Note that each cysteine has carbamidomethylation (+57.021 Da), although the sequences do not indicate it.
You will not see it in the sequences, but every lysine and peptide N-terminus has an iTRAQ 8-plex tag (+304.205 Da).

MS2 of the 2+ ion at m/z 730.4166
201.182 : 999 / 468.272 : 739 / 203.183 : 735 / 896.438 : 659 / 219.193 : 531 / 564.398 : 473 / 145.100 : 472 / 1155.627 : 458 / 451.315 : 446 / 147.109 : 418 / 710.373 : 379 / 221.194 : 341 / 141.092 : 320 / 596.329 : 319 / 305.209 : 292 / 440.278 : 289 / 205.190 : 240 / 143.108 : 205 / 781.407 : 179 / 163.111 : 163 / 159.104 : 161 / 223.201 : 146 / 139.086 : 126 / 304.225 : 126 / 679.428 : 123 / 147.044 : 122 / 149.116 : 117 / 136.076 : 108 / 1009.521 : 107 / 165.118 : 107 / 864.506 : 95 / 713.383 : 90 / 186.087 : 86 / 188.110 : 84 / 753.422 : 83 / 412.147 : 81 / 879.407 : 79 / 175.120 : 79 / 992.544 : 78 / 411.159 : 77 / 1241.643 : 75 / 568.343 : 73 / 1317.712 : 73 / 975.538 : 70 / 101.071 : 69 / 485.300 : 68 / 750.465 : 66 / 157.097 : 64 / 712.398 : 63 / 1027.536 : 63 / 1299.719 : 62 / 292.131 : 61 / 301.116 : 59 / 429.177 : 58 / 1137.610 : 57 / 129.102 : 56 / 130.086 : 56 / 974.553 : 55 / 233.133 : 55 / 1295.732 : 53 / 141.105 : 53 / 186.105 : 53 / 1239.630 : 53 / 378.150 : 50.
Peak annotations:
101.071: immonium Q
136.076: immonium Y
305.209: intact tag
440.278: a1
451.315: y1
468.272: b1
564.398: y2
568.343: a2
596.329: b2
679.428: y3
710.373: b3
750.465: y4
781.407: b4
864.506: y5
879.407: b5-NH3
896.438: b5
974.553: y6-H2O
975.538: y6-NH3
1009.521: b6
Possible peptides:
* YQNADLK (0.99)
Calculated monoisotopic mass: 1458.8292 Da; Intensity explained: 38%; Cleavages seen: 6 of 6; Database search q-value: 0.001; Residues whose order the peaks leave open: none

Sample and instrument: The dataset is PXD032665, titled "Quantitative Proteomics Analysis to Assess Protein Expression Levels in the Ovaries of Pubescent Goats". The specimen is from Capra hircus. Sample details: strain: Anhui white goat; material: ovary; itraq mix: prepubertal and pubertal ovaries. Protein cleavage by trypsin. What were the spectra measured on? Q Exactive HF.